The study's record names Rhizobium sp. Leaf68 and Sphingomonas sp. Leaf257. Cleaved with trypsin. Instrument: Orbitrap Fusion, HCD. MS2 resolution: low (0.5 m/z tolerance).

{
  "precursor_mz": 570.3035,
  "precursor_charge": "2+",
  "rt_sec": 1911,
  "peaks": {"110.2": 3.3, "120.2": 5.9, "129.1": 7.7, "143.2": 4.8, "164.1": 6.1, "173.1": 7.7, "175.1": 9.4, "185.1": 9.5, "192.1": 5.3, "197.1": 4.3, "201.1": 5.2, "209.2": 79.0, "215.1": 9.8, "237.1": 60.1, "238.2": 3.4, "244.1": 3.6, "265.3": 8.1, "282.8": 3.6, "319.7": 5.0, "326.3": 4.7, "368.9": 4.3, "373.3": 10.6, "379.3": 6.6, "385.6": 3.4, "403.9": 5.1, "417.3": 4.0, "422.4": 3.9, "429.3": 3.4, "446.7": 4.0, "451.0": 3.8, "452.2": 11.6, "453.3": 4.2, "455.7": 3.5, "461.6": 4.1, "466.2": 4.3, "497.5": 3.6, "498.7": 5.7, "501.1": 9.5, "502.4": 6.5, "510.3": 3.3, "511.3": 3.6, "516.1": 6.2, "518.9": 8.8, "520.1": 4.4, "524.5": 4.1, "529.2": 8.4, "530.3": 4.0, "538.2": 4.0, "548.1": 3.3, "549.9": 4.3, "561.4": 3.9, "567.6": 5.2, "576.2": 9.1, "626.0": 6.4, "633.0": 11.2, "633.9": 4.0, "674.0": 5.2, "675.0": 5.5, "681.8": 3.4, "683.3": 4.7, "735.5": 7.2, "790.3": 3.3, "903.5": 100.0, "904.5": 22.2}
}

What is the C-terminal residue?
It is arginine (R).

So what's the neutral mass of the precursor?
Take the m/z, subtract 1.00728, multiply what remains by 2, and you get 1138.592 Da.

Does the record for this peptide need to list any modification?
None.

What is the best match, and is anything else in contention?
HVPTANLMTR (confidence 0.95)

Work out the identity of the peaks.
[(175.1, "y1"), (520.1, "y4"), (903.5, "y8"), (452.2, "y8(2+)"), (237.1, "b2"), (417.3, "b4-H2O"), (209.2, "a2"), (904.5, "y8 isotope")]